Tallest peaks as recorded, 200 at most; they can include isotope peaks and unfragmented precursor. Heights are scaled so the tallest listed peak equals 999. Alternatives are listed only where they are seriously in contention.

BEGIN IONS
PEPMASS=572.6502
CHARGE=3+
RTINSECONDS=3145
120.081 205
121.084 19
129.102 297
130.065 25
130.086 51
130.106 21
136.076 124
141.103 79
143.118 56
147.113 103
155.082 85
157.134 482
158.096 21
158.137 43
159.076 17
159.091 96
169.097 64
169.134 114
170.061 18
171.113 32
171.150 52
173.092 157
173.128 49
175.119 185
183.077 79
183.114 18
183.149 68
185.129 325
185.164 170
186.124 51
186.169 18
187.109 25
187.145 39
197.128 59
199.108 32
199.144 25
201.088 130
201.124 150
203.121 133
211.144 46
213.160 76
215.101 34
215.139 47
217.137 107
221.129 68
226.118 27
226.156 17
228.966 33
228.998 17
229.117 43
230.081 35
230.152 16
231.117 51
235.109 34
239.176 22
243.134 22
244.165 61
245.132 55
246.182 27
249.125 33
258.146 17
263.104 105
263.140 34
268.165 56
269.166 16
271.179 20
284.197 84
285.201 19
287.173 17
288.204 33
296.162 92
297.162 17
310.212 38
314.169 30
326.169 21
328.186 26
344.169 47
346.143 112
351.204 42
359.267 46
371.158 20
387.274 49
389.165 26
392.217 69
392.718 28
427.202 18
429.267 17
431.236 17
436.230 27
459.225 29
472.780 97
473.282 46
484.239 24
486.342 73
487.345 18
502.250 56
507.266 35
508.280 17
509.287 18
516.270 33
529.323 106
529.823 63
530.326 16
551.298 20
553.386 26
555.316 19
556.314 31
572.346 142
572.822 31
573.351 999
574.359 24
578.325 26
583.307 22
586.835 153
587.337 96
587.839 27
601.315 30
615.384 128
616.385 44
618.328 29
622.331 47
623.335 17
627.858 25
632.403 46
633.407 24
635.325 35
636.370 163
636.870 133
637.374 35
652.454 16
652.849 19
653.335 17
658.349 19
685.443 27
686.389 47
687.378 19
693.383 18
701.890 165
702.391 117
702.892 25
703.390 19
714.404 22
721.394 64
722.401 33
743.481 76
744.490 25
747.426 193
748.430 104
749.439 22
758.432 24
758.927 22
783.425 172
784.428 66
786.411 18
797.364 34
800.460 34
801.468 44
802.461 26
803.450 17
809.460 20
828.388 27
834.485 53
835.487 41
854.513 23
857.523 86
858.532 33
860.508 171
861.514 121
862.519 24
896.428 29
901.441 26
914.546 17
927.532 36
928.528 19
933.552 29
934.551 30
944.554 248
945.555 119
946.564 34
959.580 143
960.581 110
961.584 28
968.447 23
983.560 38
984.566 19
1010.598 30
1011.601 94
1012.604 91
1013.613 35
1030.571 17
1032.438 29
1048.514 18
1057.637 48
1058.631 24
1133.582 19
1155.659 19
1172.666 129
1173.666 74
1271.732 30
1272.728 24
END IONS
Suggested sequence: EAIMVDISNKEVVLR
Reliability: firm, 99%
Mods: none
Formula: C74H130N20O24S
Calculated monoisotopic mass: 1714.9288 Da
Precursor mass error: +0.0 ppm
Share of listed intensity explained: 29%
Neutral mass: 1714.929 Da
Stretches of unproven order: E1-A2
Identified fragments:
175.12 → y1 +R
288.20 → y2 +L
387.27 → y3 +V
486.34 → y4 +V
615.38 → y5 +E
743.48 → y6 +K
857.52 → y7 +N
429.27 → y7^2
944.55 → y8 +S
472.78 → y8^2
1057.64 → y9 +I
529.32 → y9^2
1172.67 → y10 +D
586.84 → y10^2
1271.73 → y11 +V
636.37 → y11^2
701.89 → y12^2 +M
758.43 → y13^2 +I
201.09 → b2 +EA
314.17 → b3 +I
271.18 → y2-17
927.53 → y8-17
578.33 → y10-17^2
627.86 → y11-17^2
693.38 → y12-17^2
183.08 → b2-18
296.16 → b3-18
427.20 → b4-18
173.09 → a2
328.19 → internal VDI
346.14 → internal MVD
459.23 → internal IMVD
297.16 → b3-18 isotope
473.28 → y8^2 isotope
487.35 → y4 isotope
529.82 → y9^2 isotope
530.33 → y9^2 2nd isotope
587.34 → y10^2 isotope
587.84 → y10^2 2nd isotope
616.39 → y5 isotope
636.87 → y11^2 isotope
637.37 → y11^2 2nd isotope
702.39 → y12^2 isotope
702.89 → y12^2 2nd isotope
703.39 → y12^2 3rd isotope
744.49 → y6 isotope
758.93 → y13^2 isotope
858.53 → y7 isotope
928.53 → y8-17 isotope
945.56 → y8 isotope
946.56 → y8 2nd isotope
1173.67 → y10 isotope
1272.73 → y11 isotope

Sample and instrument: Sample details: organism: Metallosphaera javensis; material: whole cells; treatment: none (host monoculture). Digest: trypsin. The mass spectrometer used was Orbitrap Exploris 480, with HCD as the fragmentation method.